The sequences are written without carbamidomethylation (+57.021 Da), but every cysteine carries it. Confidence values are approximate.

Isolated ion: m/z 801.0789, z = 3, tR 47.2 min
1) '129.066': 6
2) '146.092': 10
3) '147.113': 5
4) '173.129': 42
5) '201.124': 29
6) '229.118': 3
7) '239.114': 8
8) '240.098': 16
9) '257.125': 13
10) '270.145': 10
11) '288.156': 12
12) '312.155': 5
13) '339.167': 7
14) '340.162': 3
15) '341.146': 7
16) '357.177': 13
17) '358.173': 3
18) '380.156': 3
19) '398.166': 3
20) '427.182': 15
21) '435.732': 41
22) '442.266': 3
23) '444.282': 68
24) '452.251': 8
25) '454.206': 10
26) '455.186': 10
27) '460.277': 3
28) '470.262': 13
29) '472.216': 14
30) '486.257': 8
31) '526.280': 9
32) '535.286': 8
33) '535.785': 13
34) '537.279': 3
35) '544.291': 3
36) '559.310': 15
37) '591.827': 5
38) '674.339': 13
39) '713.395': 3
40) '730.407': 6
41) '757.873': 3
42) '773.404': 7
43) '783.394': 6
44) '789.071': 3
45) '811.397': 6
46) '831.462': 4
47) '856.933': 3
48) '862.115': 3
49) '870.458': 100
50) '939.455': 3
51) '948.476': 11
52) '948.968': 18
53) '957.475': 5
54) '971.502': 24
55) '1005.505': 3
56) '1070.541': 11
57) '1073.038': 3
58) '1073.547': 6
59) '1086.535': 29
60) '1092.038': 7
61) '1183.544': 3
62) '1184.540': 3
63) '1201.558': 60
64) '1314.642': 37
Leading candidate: (+43.01)-VNSKSLSSLKIDDTPVDDPSLK
Posterior probability: 90%
Mods: carbamylation on the N-terminus | Molecular formula: C102H173N27O39 | Precursor mass error: -9.8 ppm | Order not fixed by the main ion series: V1-N2, S3-K10, P19-L21
Fragment assignments:
mz,ion
147.113,y1
173.129,SL-CO internal
201.124,SL internal
229.118,ID internal
239.114,b2-H2O
240.098,b2-NH3
257.125,b2
270.145,SLS-H2O internal
288.156,SLS internal
312.155,PVD internal
427.182,PVDD internal
435.732,y8^2+
444.282,y4
486.257,y9^2+
559.310,y5
674.339,y6
773.404,y7
856.933,y16-NH3^2+
870.458,y8
971.502,y9
1086.535,y10
1183.544,y11-H2O
1184.540,y11-NH3
1201.558,y11
1314.642,y12

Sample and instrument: The sample was prepared from Homo sapiens. Recorded for this sample: strain: U2OS; material: cells; method: Q Exactive HF; fraction: F2. MS/MS fragmentation: HCD.